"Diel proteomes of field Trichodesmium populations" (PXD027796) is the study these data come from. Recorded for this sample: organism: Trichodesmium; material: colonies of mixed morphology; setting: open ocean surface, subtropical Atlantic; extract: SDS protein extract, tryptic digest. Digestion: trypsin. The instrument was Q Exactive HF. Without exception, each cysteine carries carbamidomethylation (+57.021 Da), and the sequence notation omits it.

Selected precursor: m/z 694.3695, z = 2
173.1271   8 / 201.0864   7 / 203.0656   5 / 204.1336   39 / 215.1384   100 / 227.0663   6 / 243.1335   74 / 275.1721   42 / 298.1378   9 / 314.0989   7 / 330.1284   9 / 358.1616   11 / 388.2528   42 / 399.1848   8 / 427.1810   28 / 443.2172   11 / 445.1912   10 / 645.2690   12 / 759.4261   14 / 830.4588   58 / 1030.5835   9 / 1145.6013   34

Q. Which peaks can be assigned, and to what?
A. 204.13 y2, 275.17 y3, 388.25 y4, 759.43 y7, 830.46 y8, 1030.58 y10, 1145.60 y11, 243.13 b2, 358.16 b3, 445.19 b4, 427.18 b4-18, 215.14 a2, 201.09 int(AE), 203.07 int(DS), 330.13 int(AEE)

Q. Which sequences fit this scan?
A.
1) LEDSLAEEILAGK (prob. 0.99)

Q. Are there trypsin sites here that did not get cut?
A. None.

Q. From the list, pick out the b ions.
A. b2, b3 and b4.

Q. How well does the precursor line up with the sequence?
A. theoretical_mz=694.3694; error=+0.2 ppm.

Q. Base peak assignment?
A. m/z 215.1384 is a2: the first 2 residues (LE), charge 1+, minus CO.